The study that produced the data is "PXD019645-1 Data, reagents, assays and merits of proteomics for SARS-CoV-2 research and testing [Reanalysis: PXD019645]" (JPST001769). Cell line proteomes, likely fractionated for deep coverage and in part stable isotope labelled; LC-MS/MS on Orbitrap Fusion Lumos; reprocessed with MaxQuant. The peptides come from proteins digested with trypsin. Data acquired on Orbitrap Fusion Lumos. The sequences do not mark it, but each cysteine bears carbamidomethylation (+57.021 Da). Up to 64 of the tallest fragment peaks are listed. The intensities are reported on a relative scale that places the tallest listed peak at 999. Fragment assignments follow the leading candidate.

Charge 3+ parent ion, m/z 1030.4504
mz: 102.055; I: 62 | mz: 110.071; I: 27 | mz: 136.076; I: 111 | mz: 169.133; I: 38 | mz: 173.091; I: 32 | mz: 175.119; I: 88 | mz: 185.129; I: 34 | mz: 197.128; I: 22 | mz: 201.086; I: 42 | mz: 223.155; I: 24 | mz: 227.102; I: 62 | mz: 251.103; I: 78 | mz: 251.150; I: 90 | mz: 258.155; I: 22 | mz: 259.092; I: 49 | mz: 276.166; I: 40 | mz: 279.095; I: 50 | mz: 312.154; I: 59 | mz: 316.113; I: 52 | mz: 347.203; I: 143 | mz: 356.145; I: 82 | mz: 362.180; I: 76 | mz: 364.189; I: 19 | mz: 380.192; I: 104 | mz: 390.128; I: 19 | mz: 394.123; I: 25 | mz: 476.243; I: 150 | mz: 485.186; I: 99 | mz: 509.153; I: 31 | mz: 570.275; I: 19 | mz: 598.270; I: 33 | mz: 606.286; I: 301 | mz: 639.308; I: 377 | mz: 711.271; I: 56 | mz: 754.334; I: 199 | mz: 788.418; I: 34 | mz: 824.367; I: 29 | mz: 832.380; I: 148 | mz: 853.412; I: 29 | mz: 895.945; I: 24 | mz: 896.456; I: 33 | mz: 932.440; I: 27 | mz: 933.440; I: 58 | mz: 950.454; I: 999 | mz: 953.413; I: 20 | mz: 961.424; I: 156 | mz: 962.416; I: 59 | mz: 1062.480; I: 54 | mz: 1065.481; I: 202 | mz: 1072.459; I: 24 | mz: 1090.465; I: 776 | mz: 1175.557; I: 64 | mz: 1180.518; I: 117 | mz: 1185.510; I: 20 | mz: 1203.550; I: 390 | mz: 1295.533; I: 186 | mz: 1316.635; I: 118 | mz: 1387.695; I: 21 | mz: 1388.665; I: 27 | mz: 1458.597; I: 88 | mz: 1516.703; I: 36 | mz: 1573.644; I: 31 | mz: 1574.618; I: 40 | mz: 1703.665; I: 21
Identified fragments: y1 (175.119); y2 (276.166); y3 (347.203); y4 (476.243); y5 (639.308); y6 (754.334); y8 (950.454); y9 (1065.481); y10 (1180.518); y11 (1295.533); y12 (1458.597); b2 (251.150); b3 (380.192); b5 (606.286); b7 (832.380); b8 (961.424); b9 (1090.465); b10 (1203.550); b11 (1316.635); b13 (1516.703); y2-H2O (258.155); y8-H2O (932.440); b3-H2O (362.180); b9-H2O (1072.459); a2 (223.155); a10 (1175.557); internal-PV-CO (169.133); internal-AT (173.091); internal-IA (185.129); internal-PV (197.128); internal-AE (201.086); internal-EP (227.102); internal-DY-CO (251.103); internal-EE (259.092); internal-DY (279.095); internal-DPV (312.154); internal-AED (316.113); internal-EPE (356.145); internal-DYD (394.123); internal-EPEE (485.186); internal-DYDD (509.153); internal-PEEEI (598.270); imm(E) (102.055); imm(H) (110.071); imm(Y) (136.076)
Assignment: HLEPEPEEEIIAEDYDDDPVDYEATR
Confidence: very strong
Alternative assignments: none found
Modifications: none
Molecular formula: C133H193N31O54
Theoretical neutral mass: 3088.3309 Da
Precursor error: -0.5 ppm
Intensity explained: 91%
Cleavages seen: 20 of 25
Observed mass: 3088.329 Da